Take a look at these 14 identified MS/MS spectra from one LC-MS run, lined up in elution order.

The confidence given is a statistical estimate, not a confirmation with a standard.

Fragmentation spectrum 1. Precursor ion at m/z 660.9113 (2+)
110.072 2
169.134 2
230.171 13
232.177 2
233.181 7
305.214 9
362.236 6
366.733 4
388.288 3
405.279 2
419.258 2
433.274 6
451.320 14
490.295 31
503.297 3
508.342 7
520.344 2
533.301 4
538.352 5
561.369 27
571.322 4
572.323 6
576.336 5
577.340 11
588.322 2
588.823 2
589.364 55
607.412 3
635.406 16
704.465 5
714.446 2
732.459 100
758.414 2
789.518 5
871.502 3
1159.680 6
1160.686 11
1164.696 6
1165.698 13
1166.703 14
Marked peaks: 451.320 -> y1 +K(tmtpro); 538.352 -> y2 +S; 635.406 -> y3 +P; 732.459 -> y4 +P; 366.733 -> y4++; 362.236 -> b1 +(tmtpro)-G; 433.274 -> b2 +A; 490.295 -> b3 +G; 589.364 -> b4 +V; 520.344 -> y2-H2O; 714.446 -> y4-H2O; 405.279 -> a2; 561.369 -> a4; 305.214 -> tag ion
Leading candidate: (tmtpro)-GAGVPPSK(tmtpro), 99%

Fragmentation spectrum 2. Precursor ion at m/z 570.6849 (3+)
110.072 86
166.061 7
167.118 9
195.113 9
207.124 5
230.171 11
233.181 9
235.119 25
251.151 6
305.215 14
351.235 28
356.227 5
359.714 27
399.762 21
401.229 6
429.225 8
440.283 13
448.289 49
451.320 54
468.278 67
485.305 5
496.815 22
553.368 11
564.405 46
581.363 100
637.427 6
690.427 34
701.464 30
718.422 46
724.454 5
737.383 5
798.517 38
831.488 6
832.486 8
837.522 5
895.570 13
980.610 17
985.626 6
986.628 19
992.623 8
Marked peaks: 451.320 -> y1 +K(tmtpro); 564.405 -> y2 +L; 701.464 -> y3 +H; 351.235 -> y3++; 798.517 -> y4 +P; 399.762 -> y4++; 895.570 -> y5 +P; 448.289 -> y5++; 992.623 -> y6 +P; 496.815 -> y6++; 468.278 -> b1 +(tmtpro)-Y; 581.363 -> b2 +L; 718.422 -> b3 +H; 359.714 -> b3++; 440.283 -> a1; 553.368 -> a2; 690.427 -> a3; 167.118 -> int. PP-CO; 195.113 -> int. PP; 207.124 -> int. HP-CO; 235.119 -> int. HP; 251.151 -> int. LH; 429.225 -> int. HPPP; 110.072 -> H immonium; 305.215 -> tag ion
Leading candidate: (tmtpro)-YLHPPPHLK(tmtpro), 99%

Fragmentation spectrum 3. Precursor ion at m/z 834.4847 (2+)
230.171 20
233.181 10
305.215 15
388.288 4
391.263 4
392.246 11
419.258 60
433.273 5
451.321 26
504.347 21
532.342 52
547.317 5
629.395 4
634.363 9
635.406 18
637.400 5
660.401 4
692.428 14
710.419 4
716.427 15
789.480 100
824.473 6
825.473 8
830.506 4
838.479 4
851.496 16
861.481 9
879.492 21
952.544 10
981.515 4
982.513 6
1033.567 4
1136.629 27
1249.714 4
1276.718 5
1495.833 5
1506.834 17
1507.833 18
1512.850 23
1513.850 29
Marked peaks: 451.321 -> y1 +K(tmtpro); 635.406 -> y3 +PS; 692.428 -> y4 +G; 789.480 -> y5 +P; 952.544 -> y6 +Y; 1136.629 -> y8 +PS; 1249.714 -> y9 +L; 419.258 -> b1 +(tmtpro)-N; 532.342 -> b2 +L; 629.395 -> b3 +P; 716.427 -> b4 +S; 879.492 -> b5 +Y; 1033.567 -> b7 +PG; 861.481 -> b5-H2O; 391.263 -> a1; 504.347 -> a2; 851.496 -> a5; 825.473 -> p-H2O++; 305.215 -> tag ion
Leading candidate: (tmtpro)-NLPSYPGPSK(tmtpro), 99%

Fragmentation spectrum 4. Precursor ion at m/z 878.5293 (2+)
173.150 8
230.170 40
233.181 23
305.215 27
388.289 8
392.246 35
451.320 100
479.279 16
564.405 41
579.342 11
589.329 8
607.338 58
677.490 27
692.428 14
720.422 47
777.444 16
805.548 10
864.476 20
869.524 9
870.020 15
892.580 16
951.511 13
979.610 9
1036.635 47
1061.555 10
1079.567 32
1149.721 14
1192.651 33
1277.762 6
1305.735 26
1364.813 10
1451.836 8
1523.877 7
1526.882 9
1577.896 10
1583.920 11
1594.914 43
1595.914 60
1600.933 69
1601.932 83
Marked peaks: 451.320 -> y1 +K(tmtpro); 564.405 -> y2 +L; 677.490 -> y3 +L; 805.548 -> y4 +Q; 892.580 -> y5 +S; 979.610 -> y6 +S; 1036.635 -> y7 +G; 1149.721 -> y8 +I; 1364.813 -> y10 +SQ; 392.246 -> b1 +(tmtpro)-S; 479.279 -> b2 +S; 607.338 -> b3 +Q; 720.422 -> b4 +I; 777.444 -> b5 +G; 864.476 -> b6 +S; 951.511 -> b7 +S; 1079.567 -> b8 +Q; 1192.651 -> b9 +L; 1305.735 -> b10 +L; 589.329 -> b3-H2O; 1061.555 -> b8-H2O; 579.342 -> a3; 692.428 -> a4; 869.524 -> p-H2O++; 870.020 -> p-NH3++; 305.215 -> tag ion
Leading candidate: (tmtpro)-SSQIGSSQLLK(tmtpro), 99%

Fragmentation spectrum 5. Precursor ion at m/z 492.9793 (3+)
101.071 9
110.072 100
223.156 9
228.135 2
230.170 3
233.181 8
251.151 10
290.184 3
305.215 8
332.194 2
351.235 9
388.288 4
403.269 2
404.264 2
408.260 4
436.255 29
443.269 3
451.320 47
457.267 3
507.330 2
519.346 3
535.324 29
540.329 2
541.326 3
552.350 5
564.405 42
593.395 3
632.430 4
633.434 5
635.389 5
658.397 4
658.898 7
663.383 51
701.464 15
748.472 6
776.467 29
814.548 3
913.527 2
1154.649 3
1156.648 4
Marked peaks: 451.320 -> y1 +K(tmtpro); 564.405 -> y2 +L; 701.464 -> y3 +H; 351.235 -> y3++; 814.548 -> y4 +L; 436.255 -> b1 +(tmtpro)-M; 535.324 -> b2 +V; 663.383 -> b3 +Q; 776.467 -> b4 +L; 913.527 -> b5 +H; 457.267 -> b5++; 408.260 -> a1; 507.330 -> a2; 635.389 -> a3; 748.472 -> a4; 223.156 -> int. LH-CO; 228.135 -> int. VQ; 251.151 -> int. LH; 101.071 -> Q immonium; 110.072 -> H immonium; 305.215 -> tag ion
Leading candidate: (tmtpro)-MVQLHLK(tmtpro), 99%

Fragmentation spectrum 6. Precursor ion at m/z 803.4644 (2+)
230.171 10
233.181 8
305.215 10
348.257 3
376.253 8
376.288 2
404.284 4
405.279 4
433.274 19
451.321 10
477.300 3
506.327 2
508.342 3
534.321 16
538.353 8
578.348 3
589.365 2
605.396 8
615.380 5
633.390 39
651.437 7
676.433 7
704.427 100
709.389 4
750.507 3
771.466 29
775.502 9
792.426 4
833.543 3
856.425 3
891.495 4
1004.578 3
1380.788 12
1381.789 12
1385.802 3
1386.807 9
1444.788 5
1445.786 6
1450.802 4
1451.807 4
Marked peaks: 451.321 -> y1 +K(tmtpro); 538.353 -> y2 +S; 651.437 -> y3 +L; 750.507 -> y4 +V; 376.253 -> b1 +(tmtpro)-A; 477.300 -> b2 +T; 578.348 -> b3 +T; 709.389 -> b4 +M; 856.425 -> b5 +M(ox); 833.543 -> y5-CH4SO; 792.426 -> b5-CH4SO; 891.495 -> b6-CH4SO; 1004.578 -> b7-CH4SO; 348.257 -> a1; 771.466 -> p-CH4SO++; 305.215 -> tag ion
Leading candidate: (tmtpro)-ATTMM(ox)VLSK(tmtpro), 90%

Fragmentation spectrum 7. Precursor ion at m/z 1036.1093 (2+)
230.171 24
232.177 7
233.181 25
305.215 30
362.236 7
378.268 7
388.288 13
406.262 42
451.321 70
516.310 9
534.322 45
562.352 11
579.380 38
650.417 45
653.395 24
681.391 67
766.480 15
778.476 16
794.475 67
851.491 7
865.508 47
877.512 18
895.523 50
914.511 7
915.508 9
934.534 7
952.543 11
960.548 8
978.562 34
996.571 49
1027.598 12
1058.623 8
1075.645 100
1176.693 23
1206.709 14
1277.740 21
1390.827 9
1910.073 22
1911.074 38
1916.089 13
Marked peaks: 451.321 -> y1 +K(tmtpro); 579.380 -> y2 +Q; 650.417 -> y3 +A; 778.476 -> y4 +Q; 865.508 -> y5 +S; 1075.645 -> y7 +PI; 1176.693 -> y8 +T; 1277.740 -> y9 +T; 1390.827 -> y10 +L; 406.262 -> b1 +(tmtpro)-T; 534.322 -> b2 +Q; 681.391 -> b3 +F; 794.475 -> b4 +L; 895.523 -> b5 +T; 996.571 -> b6 +T; 1206.709 -> b8 +PI; 562.352 -> y2-NH3; 1058.623 -> y7-NH3; 516.310 -> b2-H2O; 877.512 -> b5-H2O; 978.562 -> b6-H2O; 378.268 -> a1; 653.395 -> a3; 766.480 -> a4; 1027.598 -> p-NH3++; 305.215 -> tag ion
Leading candidate: (tmtpro)-TQFLTTPISQAQK(tmtpro), 99%

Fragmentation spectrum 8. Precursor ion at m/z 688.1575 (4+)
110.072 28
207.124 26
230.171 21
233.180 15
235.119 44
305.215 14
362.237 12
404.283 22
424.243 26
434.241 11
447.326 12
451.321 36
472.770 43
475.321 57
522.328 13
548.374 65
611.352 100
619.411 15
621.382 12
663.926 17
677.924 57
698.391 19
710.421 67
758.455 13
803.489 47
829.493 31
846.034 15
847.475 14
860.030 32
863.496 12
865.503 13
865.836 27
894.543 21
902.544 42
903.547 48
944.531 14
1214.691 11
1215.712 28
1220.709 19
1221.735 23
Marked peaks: 451.321 -> y1 +K(tmtpro); 611.352 -> y2 +C(cam); 710.421 -> y3 +V; 847.475 -> y4 +H; 424.243 -> y4++; 944.531 -> y5 +P; 472.770 -> y5++; 698.391 -> y10++; 404.283 -> b1 +(tmtpro)-V; 475.321 -> b2 +A; 522.328 -> b7++; 621.382 -> b9++ +PT; 677.924 -> b10++ +I; 803.489 -> b13++ +PPG; 860.030 -> b14++ +I; 903.547 -> b15++ +S; 894.543 -> b15-H2O++; 447.326 -> a2; 207.124 -> int. PH-CO; 235.119 -> int. PH; 110.072 -> H immonium; 305.215 -> tag ion
Leading candidate: (tmtpro)-VALEGLRPTIPPGISPHVC(cam)K(tmtpro), 99%
Probable co-eluting peptide: (tmtpro)-GLPWAPK(tmtpro)/2 at m/z 688.93, with 548.374 -> y2; 619.411 -> y3; 758.455 -> b4; 829.493 -> b5; 902.544 -> y5

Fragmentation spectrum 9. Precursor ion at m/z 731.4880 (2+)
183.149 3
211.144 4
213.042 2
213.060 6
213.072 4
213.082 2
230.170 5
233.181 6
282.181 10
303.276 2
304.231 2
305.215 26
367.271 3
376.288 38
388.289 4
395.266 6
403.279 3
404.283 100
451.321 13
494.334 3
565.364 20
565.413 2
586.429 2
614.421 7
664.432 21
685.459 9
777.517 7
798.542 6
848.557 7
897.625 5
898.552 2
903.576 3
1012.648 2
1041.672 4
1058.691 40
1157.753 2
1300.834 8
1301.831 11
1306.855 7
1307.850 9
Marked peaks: 451.321 -> y1 +K(tmtpro); 565.364 -> y2 +N; 664.432 -> y3 +V; 777.517 -> y4 +I; 848.557 -> y5 +A; 1058.691 -> y7 +PL; 404.283 -> b1 +(tmtpro)-V; 614.421 -> b3 +PL; 685.459 -> b4 +A; 798.542 -> b5 +I; 1041.672 -> y7-NH3; 376.288 -> a1; 586.429 -> a3; 183.149 -> int. PL-CO; 211.144 -> int. PL; 282.181 -> int. PLA; 395.266 -> int. PLAI; 494.334 -> int. PLAIV; 305.215 -> tag ion
Leading candidate: (tmtpro)-VPLAIVNK(tmtpro), 99%

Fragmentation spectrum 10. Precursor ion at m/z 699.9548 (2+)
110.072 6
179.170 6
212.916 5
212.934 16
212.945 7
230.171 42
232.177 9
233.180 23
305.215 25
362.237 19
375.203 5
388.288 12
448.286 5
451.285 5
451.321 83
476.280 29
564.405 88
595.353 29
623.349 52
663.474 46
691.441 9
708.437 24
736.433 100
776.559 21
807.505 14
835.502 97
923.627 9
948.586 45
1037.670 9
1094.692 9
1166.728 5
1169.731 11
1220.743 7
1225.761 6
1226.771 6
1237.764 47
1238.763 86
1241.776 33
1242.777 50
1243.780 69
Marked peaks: 451.321 -> y1 +K(tmtpro); 564.405 -> y2 +L; 663.474 -> y3 +V; 776.559 -> y4 +L; 923.627 -> y5 +F; 1037.670 -> y6 +N; 362.237 -> b1 +(tmtpro)-G; 476.280 -> b2 +N; 623.349 -> b3 +F; 736.433 -> b4 +L; 835.502 -> b5 +V; 948.586 -> b6 +L; 448.286 -> a2; 595.353 -> a3; 708.437 -> a4; 807.505 -> a5; 691.441 -> p-NH3++; 375.203 -> int. NFL; 305.215 -> tag ion
Leading candidate: (tmtpro)-GNFLVLK(tmtpro), 99%

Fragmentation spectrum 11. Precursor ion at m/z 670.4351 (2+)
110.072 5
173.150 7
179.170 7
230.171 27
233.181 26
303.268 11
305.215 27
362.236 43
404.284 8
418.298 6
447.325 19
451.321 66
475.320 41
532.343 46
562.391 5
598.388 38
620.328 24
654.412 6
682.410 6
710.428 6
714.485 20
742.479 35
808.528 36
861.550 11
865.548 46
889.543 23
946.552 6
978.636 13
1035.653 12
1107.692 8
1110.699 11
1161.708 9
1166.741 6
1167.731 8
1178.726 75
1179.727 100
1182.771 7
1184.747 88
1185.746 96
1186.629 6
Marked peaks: 451.321 -> y1 +K(tmtpro); 598.388 -> y2 +F; 808.528 -> y4 +PL; 865.548 -> y5 +G; 978.636 -> y6 +L; 362.236 -> b1 +(tmtpro)-G; 475.320 -> b2 +L; 532.343 -> b3 +G; 742.479 -> b5 +PL; 889.543 -> b6 +F; 447.325 -> a2; 714.485 -> a5; 861.550 -> a6; 305.215 -> tag ion
Leading candidate: (tmtpro)-GLGPLFK(tmtpro), 99%

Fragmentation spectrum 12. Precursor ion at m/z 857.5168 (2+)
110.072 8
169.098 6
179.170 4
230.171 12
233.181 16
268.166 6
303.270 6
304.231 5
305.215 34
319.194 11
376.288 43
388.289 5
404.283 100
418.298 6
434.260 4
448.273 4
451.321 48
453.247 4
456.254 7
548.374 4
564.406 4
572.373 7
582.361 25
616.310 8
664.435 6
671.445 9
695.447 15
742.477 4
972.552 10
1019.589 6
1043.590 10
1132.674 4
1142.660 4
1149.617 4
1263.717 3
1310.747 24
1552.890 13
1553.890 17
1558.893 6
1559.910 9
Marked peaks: 451.321 -> y1 +K(tmtpro); 582.361 -> y2 +M; 695.447 -> y3 +I; 972.552 -> y5 +NY; 1043.590 -> y6 +A; 1142.660 -> y7 +V; 1310.747 -> y9 +PA; 404.283 -> b1 +(tmtpro)-V; 572.373 -> b3 +PA; 671.445 -> b4 +V; 742.477 -> b5 +A; 1019.589 -> b7 +NY; 1132.674 -> b8 +I; 1263.717 -> b9 +M; 376.288 -> a1; 169.098 -> int. PA; 268.166 -> int. PAV; 453.247 -> int. PAVAN; 616.310 -> int. PAVANY; 305.215 -> tag ion
Leading candidate: (tmtpro)-VPAVANYIMK(tmtpro), 99%

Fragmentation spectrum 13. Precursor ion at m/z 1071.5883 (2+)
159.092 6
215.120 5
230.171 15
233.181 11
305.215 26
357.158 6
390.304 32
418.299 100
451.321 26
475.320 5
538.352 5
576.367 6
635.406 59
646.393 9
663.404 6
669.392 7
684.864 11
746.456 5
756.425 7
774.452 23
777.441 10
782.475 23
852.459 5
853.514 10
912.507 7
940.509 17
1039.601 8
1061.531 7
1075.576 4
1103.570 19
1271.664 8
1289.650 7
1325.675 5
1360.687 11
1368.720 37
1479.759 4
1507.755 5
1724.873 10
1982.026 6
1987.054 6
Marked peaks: 451.321 -> y1 +K(tmtpro); 538.352 -> y2 +S; 635.406 -> y3 +P; 782.475 -> y4 +F; 853.514 -> y5 +A; 1039.601 -> y6 +W; 1479.759 -> y9 +NYY; 1724.873 -> y12 +GTS; 418.299 -> b1 +(tmtpro)-I; 475.320 -> b2 +G; 576.367 -> b3 +T; 663.404 -> b4 +S; 777.441 -> b5 +N; 940.509 -> b6 +Y; 1103.570 -> b7 +Y; 1289.650 -> b8 +W; 1360.687 -> b9 +A; 1507.755 -> b10 +F; 390.304 -> a1; 912.507 -> a6; 1075.576 -> a7; 159.092 -> W immonium; 305.215 -> tag ion
Leading candidate: (tmtpro)-IGTSNYYWAFPSK(tmtpro), 90%

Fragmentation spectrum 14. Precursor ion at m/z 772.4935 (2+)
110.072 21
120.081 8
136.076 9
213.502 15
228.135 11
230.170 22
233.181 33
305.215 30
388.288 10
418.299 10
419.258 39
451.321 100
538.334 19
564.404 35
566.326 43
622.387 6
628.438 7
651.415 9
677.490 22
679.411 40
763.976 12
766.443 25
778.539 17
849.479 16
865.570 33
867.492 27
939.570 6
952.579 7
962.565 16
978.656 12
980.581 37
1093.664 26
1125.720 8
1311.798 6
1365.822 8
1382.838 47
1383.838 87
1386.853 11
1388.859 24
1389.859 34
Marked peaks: 451.321 -> y1 +K(tmtpro); 564.404 -> y2 +I; 677.490 -> y3 +L; 778.539 -> y4 +T; 865.570 -> y5 +S; 978.656 -> y6 +L; 1125.720 -> y7 +F; 419.258 -> b1 +(tmtpro)-N; 566.326 -> b2 +F; 679.411 -> b3 +L; 766.443 -> b4 +S; 867.492 -> b5 +T; 980.581 -> b6 +L; 1093.664 -> b7 +I; 849.479 -> b5-H2O; 962.565 -> b6-H2O; 538.334 -> a2; 651.415 -> a3; 952.579 -> a6; 763.976 -> p-NH3++; 120.081 -> F immonium; 305.215 -> tag ion
Leading candidate: (tmtpro)-NFLSTLIK(tmtpro), 99%

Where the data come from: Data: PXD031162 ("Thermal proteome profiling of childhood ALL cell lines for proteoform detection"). The sample was prepared from Homo sapiens. Thermal proteome profiling of 20 childhood B cell precursor acute lymphoblastic leukemia cell lines was used to detect functional proteoform groups from peptide melting curves and to link proteoform thermal stability to drug sensitivity. Each TMTpro 16-plex set combines eight heating temperatures (41–63 °C) of two cell lines and was deeply fractionated by HiRIEF before LC-MS/MS. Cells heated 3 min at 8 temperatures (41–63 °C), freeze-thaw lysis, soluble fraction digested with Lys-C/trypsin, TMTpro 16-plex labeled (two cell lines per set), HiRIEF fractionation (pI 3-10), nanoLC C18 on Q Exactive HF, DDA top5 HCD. Sample details: material: cells; health: childhood B cell precursor acute lymphoblastic leukemia; extract: soluble protein after heat treatment; fraction: 57. The protease used was trypsin. The peptide ions were fragmented by HCD; the mass spectrometer was Q Exactive HF.